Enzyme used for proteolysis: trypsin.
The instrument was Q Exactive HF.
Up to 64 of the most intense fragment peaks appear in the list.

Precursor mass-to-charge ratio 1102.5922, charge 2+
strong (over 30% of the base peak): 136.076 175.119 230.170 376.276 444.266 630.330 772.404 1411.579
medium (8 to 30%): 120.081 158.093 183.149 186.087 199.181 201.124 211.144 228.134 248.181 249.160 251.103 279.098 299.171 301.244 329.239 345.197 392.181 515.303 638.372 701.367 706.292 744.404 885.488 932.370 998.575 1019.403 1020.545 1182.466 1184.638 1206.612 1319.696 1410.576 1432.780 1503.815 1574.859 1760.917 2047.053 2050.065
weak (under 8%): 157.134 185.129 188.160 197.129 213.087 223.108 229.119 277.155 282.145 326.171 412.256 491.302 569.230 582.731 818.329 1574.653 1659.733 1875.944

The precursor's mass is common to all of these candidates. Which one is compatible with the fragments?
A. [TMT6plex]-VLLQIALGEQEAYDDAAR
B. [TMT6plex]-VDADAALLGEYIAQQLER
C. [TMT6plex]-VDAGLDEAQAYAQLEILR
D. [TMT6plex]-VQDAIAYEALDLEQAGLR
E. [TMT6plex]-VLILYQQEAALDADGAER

B fits best. A count of matched b and y ions gives 3 for A, 19 for B, 6 for C, 3 for D and 3 for E.

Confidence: high
Fragment annotation: 136.08 = imm Y, 157.13 = int AL-CO, 158.09 = y1-NH3, 175.12 = y1, 185.13 = int AL, 230.17 = cleaved tag, 249.16 = int YI-CO, 277.16 = int YI, 301.24 = a1, 329.24 = b1, 444.27 = b2, 515.30 = b3, 630.33 = b4, 701.37 = b5, 744.40 = y6, 772.40 = b6, 885.49 = b7, 998.58 = b8, 1020.55 = y8, 1184.64 = b10, 1206.61 = y10, 1319.70 = y11, 1432.78 = y12, 1503.82 = y13, 1574.86 = y14, 1760.92 = y16, 1875.94 = y17